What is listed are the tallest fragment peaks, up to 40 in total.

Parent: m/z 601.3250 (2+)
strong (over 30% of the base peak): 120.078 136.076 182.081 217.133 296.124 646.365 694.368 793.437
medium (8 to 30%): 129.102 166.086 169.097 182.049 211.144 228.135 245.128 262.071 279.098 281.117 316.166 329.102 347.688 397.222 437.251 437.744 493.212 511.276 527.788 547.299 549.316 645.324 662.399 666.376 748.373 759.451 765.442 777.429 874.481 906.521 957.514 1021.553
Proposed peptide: FPAIQHVINY [99%]
Mods: none
Chemical formula: C58H84N14O14
Calculated mass: 1200.6291 Da
Mass error: +5.2 ppm
Neutral mass: 1200.635 Da
Order taken from the database: I4-H6
Fragment annotation: 136.076 Y immonium, 169.097 internal-PA, 182.081 y1, 217.133 a2, 228.135 internal-IN, 245.128 b2, 279.098 y2-NH3, 296.124 y2, 316.166 b3, 347.688 b6++, 397.222 b7++, 527.788 y9++, 547.299 internal-PAIQH, 646.365 internal-PAIQHV, 666.376 a6, 694.368 b6, 765.442 a7, 793.437 b7, 906.521 b8, 957.514 y8

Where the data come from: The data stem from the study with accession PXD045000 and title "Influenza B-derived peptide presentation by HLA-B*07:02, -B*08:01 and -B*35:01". The material is from Homo sapiens. Experimental condition: strain: C1R.B*35:01; material: B-lymphoblastoid cells; genotype: transfected with HLA-B*35:01; treatment: uninfected; extract: HLA class I peptides immunopurified with W6/32 antibody; fraction: pool 3. No protease digestion was performed before the peptides were measured. Note that the instrument was Q Exactive.